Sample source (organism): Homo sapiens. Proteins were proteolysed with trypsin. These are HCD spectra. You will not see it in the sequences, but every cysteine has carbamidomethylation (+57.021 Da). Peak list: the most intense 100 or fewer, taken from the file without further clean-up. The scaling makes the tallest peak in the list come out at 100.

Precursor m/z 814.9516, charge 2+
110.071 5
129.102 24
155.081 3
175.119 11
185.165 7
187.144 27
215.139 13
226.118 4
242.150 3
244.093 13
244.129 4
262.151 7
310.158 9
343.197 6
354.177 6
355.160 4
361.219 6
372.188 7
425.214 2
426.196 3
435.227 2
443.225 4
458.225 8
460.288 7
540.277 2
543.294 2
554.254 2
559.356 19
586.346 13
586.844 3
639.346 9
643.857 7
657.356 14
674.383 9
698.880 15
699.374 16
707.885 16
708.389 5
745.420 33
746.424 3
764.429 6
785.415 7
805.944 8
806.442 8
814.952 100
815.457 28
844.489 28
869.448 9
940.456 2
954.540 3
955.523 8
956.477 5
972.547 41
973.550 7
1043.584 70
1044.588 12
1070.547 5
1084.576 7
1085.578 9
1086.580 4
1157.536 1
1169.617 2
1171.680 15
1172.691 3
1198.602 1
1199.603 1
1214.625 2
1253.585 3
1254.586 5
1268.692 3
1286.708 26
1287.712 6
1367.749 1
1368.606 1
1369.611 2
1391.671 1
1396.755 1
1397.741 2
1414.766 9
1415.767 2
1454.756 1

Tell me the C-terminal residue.
R, arginine.

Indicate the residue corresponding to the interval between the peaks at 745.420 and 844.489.
Observed 99.069, residue mass 99.068, matched to valine (V).

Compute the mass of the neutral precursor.
Computed: 1627.889 Da. Method: (m/z − 1.00728) × 2.

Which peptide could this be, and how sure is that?
TLQDKAQVADVVVSR (confidence 99%)

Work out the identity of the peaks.
814.952 precursor++, 1043.584 y10+, 972.547 y9+, 745.420 y7+, 844.489 y8+, 815.457 precursor++ 13C, 187.144 a2+, 1286.708 y12+, 559.356 y5+, 699.374 y13-NH3++, 707.885 y13++, 1171.680 y11+, 698.880 y13-H2O++, 657.356 b6+, 215.139 b2+, 244.093 int QD, 586.346 y11++, 1044.588 y10+ 13C, 175.119 y1+, 674.383 y6+, 1414.766 y13+, 639.346 b6-H2O+, 806.442 precursor-H2O++ 13C, 458.225 b4+, 805.944 precursor-H2O++, 955.523 b9+, 643.857 y12++, 785.415 b7+, 973.550 y9+ 13C, 460.288 y4+, 372.188 int QDK, 262.151 y2+, 361.219 y3+, 343.197 b3+, 1287.712 y12+ 13C, 764.429 y14++, 1070.547 b10+, 708.389 y13++ 13C, 244.129 int DK, 443.225 int QDKA, 586.844 y11++ 13C, 954.540 y9-H2O+, 746.424 y7+ 13C, 242.150 int LQ, 1268.692 b12+, 1172.691 y11+ 13C, 1397.741 y13-NH3+, 1169.617 b11+, 1415.767 y13+ 13C, 1367.749 b13+, 1396.755 y13-H2O+

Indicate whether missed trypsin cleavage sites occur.
1 missed: after K5.

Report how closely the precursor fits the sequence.
The computed m/z is 814.9519; the error is therefore -0.4 ppm.